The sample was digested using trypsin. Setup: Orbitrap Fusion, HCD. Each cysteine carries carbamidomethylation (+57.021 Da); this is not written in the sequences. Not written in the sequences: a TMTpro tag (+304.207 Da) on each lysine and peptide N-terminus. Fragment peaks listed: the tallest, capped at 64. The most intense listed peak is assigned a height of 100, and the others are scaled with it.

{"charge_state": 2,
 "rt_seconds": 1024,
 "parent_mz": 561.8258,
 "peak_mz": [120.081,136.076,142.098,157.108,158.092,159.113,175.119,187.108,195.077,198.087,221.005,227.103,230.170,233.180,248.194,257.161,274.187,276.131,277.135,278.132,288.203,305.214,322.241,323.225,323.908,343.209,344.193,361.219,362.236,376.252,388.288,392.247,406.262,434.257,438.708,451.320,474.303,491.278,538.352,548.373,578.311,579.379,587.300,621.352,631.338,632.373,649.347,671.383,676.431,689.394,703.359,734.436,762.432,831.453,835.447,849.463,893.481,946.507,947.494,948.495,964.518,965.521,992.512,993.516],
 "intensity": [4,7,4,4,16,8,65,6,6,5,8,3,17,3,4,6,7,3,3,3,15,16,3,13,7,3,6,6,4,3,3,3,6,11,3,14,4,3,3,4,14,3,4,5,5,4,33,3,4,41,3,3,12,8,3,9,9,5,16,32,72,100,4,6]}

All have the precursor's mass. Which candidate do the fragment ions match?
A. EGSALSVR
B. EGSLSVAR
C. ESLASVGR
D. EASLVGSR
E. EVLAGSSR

Answer: A
Matches (b and y ions) = 12 for A, 6 for B, 3 for C, 3 for D and 3 for E.

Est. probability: 0.99
Peaks accounted for: 175.12 (y1), 689.39 (y7), 649.35 (b4), 305.21 (whole tag), 158.09 (y1-NH3), 578.31 (b3), 762.43 (b5), 434.26 (b1), 849.46 (b6), 831.45 (b6-H2O), 274.19 (y2), 257.16 (y2-NH3), 406.26 (a1), 344.19 (y3-NH3), 361.22 (y3), 621.35 (a4), 631.34 (b4-H2O), 474.30 (y4), 157.11 (y1-H2O), 632.37 (y6), 671.38 (y7-H2O), 734.44 (a5), 343.21 (y3-H2O), 491.28 (b2)